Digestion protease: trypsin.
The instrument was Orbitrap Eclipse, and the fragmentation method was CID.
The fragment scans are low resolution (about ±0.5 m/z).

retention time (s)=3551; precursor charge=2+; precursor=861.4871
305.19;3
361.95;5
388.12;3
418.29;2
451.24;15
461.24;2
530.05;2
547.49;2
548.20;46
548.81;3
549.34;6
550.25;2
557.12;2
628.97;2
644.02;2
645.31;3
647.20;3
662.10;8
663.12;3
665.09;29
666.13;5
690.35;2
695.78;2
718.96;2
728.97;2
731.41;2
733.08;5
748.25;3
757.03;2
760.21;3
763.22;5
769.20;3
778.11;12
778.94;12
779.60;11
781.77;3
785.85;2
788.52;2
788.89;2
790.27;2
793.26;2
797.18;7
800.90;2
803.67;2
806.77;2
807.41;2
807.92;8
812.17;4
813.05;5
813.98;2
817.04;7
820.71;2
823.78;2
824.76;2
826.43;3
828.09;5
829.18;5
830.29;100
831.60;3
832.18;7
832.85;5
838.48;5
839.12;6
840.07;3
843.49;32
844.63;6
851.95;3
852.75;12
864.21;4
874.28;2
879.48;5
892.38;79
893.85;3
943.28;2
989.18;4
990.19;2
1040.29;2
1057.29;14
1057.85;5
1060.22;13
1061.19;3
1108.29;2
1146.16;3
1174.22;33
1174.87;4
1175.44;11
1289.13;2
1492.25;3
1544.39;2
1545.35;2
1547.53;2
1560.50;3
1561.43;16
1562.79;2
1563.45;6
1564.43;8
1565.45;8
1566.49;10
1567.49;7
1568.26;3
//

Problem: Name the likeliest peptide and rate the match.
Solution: [TMTpro]-GTSDNIPANPK[TMTpro]
Certainty: secure

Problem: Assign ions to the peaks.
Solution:
451.24	y1
548.20	y2
662.10	y3
733.08	y4
830.29	y5
943.28	y6
1057.29	y7
361.95	b1
665.09	b4
892.38	b6
989.18	b7
1060.22	b8
1174.22	b9
647.20	b4-H2O
874.28	b6-H2O
864.21	a6
663.12	y3 isotope
666.13	b4 isotope
990.19	b7 isotope
1061.19	b8 isotope

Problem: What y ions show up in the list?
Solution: y1, y2, y3, y4, y5, y6 and y7.

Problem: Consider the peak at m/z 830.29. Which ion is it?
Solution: m/z 830.29 represents y5, namely the last 5 residues (PANPK), charge 1+.

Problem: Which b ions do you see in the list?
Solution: b1, b4, b6, b7, b8 and b9.

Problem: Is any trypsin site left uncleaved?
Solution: No, none.